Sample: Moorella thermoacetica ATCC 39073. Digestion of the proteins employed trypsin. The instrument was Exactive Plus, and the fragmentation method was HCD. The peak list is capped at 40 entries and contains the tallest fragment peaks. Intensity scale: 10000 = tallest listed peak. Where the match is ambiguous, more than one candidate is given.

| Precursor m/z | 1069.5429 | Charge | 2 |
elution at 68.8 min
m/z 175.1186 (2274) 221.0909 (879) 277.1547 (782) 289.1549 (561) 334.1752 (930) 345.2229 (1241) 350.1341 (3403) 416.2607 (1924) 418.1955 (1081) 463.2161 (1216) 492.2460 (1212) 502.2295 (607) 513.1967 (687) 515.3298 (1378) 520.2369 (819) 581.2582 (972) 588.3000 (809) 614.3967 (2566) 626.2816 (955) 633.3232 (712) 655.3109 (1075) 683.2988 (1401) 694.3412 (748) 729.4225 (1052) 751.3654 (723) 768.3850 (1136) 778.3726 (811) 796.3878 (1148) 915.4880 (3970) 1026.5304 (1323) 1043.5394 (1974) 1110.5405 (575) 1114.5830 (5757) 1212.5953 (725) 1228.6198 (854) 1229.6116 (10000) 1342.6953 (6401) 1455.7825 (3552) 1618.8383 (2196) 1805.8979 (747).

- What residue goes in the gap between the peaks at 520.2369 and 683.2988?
  gap=163.0619; residue=tyrosine (Y); residue mass=163.0633

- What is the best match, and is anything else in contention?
  GIYGEYLIN[Deamidated]AQGEDVVAGIR [99%]

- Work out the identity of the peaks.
  175.1186 (y1), 345.2229 (y3), 416.2607 (y4), 515.3298 (y5), 614.3967 (y6), 729.4225 (y7), 915.4880 (y9), 1043.5394 (y10), 1114.5830 (y11), 1229.6116 (y12), 1342.6953 (y13), 1455.7825 (y14), 1618.8383 (y15), 334.1752 (b3), 520.2369 (b5), 683.2988 (b6), 796.3878 (b7), 1026.5304 (y10-NH3), 1212.5953 (y12-NH3), 502.2295 (b5-H2O), 778.3726 (b7-H2O), 492.2460 (a5), 655.3109 (a6), 221.0909 (internal YG), 277.1547 (internal IY), 350.1341 (internal YGE), 463.2161 (internal IYGE), 513.1967 (internal YGEY)